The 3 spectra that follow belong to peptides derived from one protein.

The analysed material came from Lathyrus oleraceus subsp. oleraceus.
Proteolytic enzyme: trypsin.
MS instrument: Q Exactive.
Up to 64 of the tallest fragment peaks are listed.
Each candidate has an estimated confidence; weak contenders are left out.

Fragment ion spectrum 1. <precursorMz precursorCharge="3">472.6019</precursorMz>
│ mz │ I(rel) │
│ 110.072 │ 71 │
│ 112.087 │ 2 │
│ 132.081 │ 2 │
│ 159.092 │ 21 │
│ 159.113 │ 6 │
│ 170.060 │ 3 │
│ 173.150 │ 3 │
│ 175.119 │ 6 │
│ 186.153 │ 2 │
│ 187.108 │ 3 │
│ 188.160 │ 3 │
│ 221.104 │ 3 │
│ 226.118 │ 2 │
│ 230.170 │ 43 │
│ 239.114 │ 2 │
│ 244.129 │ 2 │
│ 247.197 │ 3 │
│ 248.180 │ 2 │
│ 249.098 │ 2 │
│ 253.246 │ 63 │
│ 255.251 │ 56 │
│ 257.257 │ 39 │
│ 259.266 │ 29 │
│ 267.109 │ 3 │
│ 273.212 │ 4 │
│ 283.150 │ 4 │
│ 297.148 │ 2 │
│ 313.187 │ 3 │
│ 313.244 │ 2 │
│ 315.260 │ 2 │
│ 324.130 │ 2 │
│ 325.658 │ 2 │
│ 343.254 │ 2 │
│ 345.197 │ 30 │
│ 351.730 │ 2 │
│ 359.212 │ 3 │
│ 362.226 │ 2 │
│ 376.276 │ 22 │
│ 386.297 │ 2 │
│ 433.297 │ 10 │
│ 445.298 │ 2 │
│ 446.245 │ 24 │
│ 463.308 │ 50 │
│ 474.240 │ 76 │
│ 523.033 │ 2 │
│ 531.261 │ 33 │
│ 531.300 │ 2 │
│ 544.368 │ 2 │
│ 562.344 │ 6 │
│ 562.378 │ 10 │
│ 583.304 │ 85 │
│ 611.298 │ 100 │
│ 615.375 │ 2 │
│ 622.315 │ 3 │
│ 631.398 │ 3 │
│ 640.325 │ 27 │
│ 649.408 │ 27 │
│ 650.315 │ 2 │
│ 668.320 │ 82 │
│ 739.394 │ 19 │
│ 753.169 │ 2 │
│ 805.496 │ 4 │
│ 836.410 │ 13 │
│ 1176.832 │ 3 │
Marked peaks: y1+ at 376.276 | y2+ at 463.308 | y3+ at 562.378 | y4+ at 649.408 | y6+ at 805.496 | b1+ at 345.197 | b2+ at 474.240 | b3+ at 611.298 | b4+ at 668.320 | y2-H2O+ at 445.298 | y3-H2O+ at 544.368 | y4-H2O+ at 631.398 | b3-H2O++ at 297.148 | b4-H2O+ at 650.315 | b4-H2O++ at 325.658 | b6-H2O+ at 836.410 | a2+ at 446.245 | a3+ at 583.304 | a4+ at 640.325 | internal-VS-CO at 159.113 | internal-VS at 187.108 | internal-GVS-H2O at 226.118 | internal-EH-CO at 239.114 | internal-GVS at 244.129 | internal-EH-H2O at 249.098 | internal-EH at 267.109 | internal-EHG at 324.130 | imm H at 110.072 | tag ion at 230.170
Peptide: (tmt)-DEHGVSVSK(tmt)
Confidence: firm, 99%

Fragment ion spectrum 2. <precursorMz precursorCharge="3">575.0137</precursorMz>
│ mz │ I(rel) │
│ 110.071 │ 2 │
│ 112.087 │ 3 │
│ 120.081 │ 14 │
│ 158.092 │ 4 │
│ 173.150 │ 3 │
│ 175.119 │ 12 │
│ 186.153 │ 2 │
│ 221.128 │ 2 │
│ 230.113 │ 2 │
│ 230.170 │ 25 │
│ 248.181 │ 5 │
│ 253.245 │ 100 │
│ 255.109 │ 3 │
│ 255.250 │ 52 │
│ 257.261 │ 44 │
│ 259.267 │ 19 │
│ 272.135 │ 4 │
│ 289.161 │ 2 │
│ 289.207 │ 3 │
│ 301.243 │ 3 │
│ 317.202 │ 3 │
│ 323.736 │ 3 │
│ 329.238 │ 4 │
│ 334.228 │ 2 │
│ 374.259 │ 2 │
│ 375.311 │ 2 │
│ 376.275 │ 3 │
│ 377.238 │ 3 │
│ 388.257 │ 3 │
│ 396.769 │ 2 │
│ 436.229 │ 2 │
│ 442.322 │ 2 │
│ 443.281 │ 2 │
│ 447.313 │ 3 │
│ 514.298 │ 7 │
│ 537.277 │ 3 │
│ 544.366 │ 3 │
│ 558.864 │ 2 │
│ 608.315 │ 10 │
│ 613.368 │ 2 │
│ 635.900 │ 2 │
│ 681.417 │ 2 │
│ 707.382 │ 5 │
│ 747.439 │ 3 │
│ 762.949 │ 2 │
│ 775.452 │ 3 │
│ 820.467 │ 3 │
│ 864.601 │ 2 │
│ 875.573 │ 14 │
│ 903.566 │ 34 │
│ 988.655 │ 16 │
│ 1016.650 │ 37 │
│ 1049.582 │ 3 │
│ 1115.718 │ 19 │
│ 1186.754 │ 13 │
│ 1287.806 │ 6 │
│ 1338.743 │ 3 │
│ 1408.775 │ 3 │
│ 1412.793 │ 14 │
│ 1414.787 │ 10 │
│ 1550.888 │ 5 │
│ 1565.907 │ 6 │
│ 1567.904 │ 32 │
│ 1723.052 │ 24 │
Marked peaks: y1+ at 175.119 | y2+ at 289.161 | y3+ at 436.229 | y4+ at 537.277 | y5+ at 608.315 | y6+ at 707.382 | y7+ at 820.467 | y9+ at 1049.582 | b1+ at 317.202 | b3++ at 388.257 | b4+ at 903.566 | b5+ at 1016.650 | b6+ at 1115.718 | b7+ at 1186.754 | b8+ at 1287.806 | y1-NH3+ at 158.092 | y2-NH3+ at 272.135 | b4-H2O++ at 443.281 | a1+ at 289.207 | a4+ at 875.573 | a5+ at 988.655 | imm R-NH3 at 112.087 | imm F at 120.081 | tag ion at 230.170
Peptide: (tmt)-SK(tmt)TQLVATFNR
Confidence: firm, 99%

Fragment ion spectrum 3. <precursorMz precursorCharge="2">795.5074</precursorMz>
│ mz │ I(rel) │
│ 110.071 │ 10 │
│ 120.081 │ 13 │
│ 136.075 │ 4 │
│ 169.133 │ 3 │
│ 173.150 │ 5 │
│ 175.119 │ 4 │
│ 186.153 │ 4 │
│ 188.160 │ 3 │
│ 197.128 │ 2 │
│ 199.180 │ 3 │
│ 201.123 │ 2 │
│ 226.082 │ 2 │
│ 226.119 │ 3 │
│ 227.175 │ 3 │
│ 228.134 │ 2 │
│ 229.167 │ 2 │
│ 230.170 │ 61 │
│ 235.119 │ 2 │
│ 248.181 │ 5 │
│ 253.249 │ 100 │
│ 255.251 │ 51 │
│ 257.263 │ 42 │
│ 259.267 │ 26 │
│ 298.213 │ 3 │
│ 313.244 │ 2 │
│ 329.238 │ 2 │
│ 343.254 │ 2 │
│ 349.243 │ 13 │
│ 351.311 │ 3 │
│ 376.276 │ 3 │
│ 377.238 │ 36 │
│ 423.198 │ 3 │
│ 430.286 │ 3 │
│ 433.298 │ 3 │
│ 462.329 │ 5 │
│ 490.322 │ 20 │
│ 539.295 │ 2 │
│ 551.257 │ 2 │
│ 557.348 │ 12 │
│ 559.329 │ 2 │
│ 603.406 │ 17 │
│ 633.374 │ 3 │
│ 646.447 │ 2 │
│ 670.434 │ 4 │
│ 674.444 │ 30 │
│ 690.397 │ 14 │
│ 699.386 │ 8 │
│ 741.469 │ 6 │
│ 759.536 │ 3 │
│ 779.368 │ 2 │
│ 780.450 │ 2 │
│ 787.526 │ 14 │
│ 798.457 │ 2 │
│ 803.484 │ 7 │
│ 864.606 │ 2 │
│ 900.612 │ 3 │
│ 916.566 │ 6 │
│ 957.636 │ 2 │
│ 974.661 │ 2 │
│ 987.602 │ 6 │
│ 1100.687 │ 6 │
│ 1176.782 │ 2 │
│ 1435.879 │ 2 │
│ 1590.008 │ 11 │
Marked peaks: y3+ at 633.374 | y4+ at 690.397 | y5+ at 803.484 | y6+ at 916.566 | y7+ at 987.602 | y8+ at 1100.687 | b1+ at 377.238 | b2+ at 490.322 | b3+ at 603.406 | b4+ at 674.444 | b5+ at 787.526 | b6+ at 900.612 | b7+ at 957.636 | a1+ at 349.243 | a2+ at 462.329 | a4+ at 646.447 | a5+ at 759.536 | precursor+ at 1590.008 | internal-ILA at 298.213 | imm F at 120.081 | tag ion at 230.170
Peptide: (tmt)-FILALLGK(tmt)QE
Confidence: firm, 99%

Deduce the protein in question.
Annexin (KIW84_056064, A0A9D4WX61, Pisum sativum).

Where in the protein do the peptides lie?
SKTQLVATFNR (197-207), DEHGVSVSK (210-218), FILALLGKQE (306-315).

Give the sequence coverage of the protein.
They account for 30 of the protein's 315 residues (10%).